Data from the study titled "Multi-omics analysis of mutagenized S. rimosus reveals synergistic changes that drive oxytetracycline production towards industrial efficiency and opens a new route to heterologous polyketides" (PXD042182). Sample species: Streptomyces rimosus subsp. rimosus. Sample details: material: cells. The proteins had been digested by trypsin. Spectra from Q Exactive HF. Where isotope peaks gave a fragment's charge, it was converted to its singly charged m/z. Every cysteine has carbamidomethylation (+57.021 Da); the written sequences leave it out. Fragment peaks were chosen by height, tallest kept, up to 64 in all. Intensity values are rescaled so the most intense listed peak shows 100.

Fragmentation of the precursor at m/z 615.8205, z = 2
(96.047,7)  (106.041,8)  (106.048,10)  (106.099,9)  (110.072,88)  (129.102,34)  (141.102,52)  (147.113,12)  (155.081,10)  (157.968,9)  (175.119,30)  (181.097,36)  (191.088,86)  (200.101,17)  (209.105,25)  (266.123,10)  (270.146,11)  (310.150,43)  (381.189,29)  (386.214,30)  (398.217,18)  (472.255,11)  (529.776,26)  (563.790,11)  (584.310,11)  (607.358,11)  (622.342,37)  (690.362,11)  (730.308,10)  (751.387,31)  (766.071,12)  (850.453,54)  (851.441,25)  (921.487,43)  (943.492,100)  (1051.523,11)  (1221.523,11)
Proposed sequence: ATHAVEHVPNR (prob. 99%)
Mods: none; Molecular formula: C52H83N19O16; Precursor mass error: -0.1 ppm; Matched intensity: 45%; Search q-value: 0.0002; Protein: DUF6895 domain-containing protein (SRIMR7_36805, A0ABY3ZC97); Residues: 130-140; Order taken from the database: A1-T2, H7-V8, P9-N10
Peak annotations:
(96.047,7)[?]  (106.041,8)[?]  (106.048,10)[?]  (106.099,9)[?]  (110.072,88)[imm H]  (129.102,34)[?]  (141.102,52)[?]  (147.113,12)[?]  (155.081,10)[b2-H2O]  (157.968,9)[?]  (175.119,30)[y1]  (181.097,36)[?]  (191.088,86)[?]  (200.101,17)[?]  (209.105,25)[int. HA]  (266.123,10)[?]  (270.146,11)[?]  (310.150,43)[b3]  (381.189,29)[b4]  (386.214,30)[y3]  (398.217,18)[?]  (472.255,11)[?]  (529.776,26)[y9(2+)]  (563.790,11)[?]  (584.310,11)[?]  (607.358,11)[?]  (622.342,37)[y5]  (690.362,11)[?]  (730.308,10)[?]  (751.387,31)[y6]  (766.071,12)[?]  (850.453,54)[y7]  (851.441,25)[?]  (921.487,43)[y8]  (943.492,100)[?]  (1051.523,11)[?]  (1221.523,11)[?]